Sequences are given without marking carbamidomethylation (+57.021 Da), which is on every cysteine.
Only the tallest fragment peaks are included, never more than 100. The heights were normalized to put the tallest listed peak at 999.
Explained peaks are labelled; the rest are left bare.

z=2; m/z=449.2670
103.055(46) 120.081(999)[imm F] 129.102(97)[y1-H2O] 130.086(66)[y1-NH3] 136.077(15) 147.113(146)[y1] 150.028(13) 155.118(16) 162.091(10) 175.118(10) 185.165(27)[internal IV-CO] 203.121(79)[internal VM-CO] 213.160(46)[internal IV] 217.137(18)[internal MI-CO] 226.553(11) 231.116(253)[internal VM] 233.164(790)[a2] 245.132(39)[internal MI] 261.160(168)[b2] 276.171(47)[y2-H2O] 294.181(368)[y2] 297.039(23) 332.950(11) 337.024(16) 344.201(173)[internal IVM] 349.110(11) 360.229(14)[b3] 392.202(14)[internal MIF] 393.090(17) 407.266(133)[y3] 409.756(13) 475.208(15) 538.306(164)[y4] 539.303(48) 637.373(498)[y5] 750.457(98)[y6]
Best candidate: FIVMIFK, very high
Mods: none
Molecular formula: C46H72N8O8S
Source protein: Male fertility factor kl5 (kl-5, Q5LJN5)
Residues: 769-775
Precursor neutral mass: 896.519 Da
Order not fixed by the main ion series: none

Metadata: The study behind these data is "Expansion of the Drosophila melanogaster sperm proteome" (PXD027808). The sample was sourced from Drosophila melanogaster. Enzymatic digestion was performed using trypsin. MS instrument: Q Exactive.